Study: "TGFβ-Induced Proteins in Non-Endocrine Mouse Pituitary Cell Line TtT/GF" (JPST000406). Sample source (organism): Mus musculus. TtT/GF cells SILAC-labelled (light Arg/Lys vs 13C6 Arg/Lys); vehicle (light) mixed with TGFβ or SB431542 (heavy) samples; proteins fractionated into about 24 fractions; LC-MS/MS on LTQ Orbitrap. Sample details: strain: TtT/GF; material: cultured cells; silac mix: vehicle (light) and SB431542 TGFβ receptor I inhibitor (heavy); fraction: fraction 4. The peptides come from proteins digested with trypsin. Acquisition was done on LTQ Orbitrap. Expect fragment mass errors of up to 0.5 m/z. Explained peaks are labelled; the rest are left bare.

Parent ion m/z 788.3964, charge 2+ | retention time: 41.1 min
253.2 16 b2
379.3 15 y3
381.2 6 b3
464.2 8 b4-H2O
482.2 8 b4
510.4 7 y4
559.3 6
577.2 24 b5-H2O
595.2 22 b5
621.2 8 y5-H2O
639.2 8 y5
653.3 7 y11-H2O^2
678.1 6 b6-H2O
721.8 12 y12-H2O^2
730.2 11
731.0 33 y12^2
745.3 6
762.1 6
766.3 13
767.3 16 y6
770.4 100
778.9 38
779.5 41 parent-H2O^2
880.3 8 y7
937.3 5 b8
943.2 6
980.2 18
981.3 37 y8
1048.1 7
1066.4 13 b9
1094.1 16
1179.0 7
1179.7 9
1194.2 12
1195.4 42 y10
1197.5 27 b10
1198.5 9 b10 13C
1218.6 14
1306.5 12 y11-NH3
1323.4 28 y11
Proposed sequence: DHQTITIQEMPEK(+6) (99%)
Elemental formula: C60[13C]6H108N18O24S
Calculated monoisotopic mass: 1574.7706 Da
Cleavages seen: 10 of 12
Order not shown by the fragments: P11-K13